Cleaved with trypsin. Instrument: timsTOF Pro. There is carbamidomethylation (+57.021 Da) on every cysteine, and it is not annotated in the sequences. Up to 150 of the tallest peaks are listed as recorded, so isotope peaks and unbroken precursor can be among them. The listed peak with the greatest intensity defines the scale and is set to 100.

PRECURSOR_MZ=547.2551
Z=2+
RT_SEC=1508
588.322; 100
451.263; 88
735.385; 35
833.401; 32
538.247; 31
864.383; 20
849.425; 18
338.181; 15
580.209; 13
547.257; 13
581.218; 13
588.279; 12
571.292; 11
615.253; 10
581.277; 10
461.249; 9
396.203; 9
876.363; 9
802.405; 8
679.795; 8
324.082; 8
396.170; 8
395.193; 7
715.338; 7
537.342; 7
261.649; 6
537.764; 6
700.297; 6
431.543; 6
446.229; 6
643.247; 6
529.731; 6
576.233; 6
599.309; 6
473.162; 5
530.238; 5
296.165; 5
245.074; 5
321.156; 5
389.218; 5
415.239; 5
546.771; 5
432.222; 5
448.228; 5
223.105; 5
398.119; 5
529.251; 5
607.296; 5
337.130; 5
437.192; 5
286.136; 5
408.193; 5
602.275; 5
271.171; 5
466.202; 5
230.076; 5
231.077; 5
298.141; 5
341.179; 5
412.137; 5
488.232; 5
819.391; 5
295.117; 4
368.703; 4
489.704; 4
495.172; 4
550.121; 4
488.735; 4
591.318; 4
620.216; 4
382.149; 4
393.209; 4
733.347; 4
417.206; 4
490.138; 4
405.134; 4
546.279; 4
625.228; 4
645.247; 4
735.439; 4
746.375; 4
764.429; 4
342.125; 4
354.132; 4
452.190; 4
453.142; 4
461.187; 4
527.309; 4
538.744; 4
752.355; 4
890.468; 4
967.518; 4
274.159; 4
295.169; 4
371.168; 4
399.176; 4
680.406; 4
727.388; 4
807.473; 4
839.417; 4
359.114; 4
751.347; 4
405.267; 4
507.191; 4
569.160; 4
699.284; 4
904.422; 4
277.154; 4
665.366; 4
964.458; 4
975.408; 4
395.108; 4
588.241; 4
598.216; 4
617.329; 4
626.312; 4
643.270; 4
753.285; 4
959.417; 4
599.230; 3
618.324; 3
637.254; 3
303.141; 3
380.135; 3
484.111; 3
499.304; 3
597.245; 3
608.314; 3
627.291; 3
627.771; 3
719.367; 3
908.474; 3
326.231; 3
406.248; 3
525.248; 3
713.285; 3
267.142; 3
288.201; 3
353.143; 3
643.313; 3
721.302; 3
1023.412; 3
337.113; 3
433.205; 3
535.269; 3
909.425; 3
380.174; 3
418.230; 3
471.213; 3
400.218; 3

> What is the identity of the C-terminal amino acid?
It is arginine (R).

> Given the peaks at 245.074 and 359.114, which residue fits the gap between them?
The peaks are 114.040 apart, matching asparagine (N) with residue mass 114.043.

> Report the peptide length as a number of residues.
Its length is 8 residues.

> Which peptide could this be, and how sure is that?
EDNFHIYR
Assignment confidence: high, 99%

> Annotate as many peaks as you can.
245.074 b2
321.156 y2-NH3
338.181 y2
359.114 b3
399.176 NFH internal
451.263 y3
538.247 p-H2O++
538.744 p-H2O++ 13C
571.292 y4-NH3
588.322 y4
625.228 b5-H2O
643.247 b5
735.385 y5
849.425 y6
964.458 y7

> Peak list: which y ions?
y2, y3, y4, y5, y6 and y7.